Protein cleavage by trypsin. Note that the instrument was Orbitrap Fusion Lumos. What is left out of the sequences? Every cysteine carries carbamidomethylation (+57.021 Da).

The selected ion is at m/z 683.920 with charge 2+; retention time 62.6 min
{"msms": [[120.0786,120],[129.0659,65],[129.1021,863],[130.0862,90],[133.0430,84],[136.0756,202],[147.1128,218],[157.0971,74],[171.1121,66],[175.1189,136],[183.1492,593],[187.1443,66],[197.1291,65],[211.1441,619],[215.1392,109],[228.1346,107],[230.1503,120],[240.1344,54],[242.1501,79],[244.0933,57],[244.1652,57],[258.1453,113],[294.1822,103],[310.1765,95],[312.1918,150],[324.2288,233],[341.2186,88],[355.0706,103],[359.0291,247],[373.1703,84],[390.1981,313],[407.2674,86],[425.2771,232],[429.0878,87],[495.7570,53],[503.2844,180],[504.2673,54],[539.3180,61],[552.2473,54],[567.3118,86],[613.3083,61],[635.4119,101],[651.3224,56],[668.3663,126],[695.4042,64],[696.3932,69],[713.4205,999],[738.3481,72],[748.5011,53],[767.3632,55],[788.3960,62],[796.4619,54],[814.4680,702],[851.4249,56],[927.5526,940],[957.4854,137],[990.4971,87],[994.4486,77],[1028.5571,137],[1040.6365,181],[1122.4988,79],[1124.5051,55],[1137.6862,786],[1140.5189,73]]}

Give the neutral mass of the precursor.
By the relation M = (m/z − 1.00728) × 2, M is 1365.825 Da.

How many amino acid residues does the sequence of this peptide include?
12 residues.

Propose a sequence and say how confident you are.
KTPIITPLINEK (firm, 99%)

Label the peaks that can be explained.
y(1) 147.1128 | y(3) 390.1981 | y(4) 503.2844 | y(6) 713.4205 | y(7) 814.4680 | y(8) 927.5526 | y(9) 1040.6365 | y(10) 1137.6862 | b(2) 230.1503 | y(1)-H2O 129.1021 | y(1)-NH3 130.0862 | y(2)-H2O 258.1453 | y(3)-NH3 373.1703 | y(6)-H2O 695.4042 | y(6)-NH3 696.3932 | y(7)-H2O 796.4619 | b(3)-NH3 310.1765 | int(PI-CO) 183.1492 | int(IT-CO) 187.1443 | int(IT-H2O) 197.1291 | int(PI) 211.1441 | int(IT) 215.1392 | int(IN) 228.1346 | int(NE) 244.0933 | int(TPI-H2O) 294.1822 | int(TPI) 312.1918 | int(PII) 324.2288 | int(LIN) 341.2186 | int(TPII) 425.2771 | int(PLINE) 567.3118 | int(PIITPL) 635.4119

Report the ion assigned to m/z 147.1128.
The ion observed at m/z 147.1128 is y(1). It represents the last residue (K), charge 1+.

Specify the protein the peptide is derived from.
Uncharacterized protein (g.10496, A0A1B6FNT3, Cuerna arida), residues 449 to 460.

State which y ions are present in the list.
y1, y3, y4, y6, y7, y8, y9 and y10.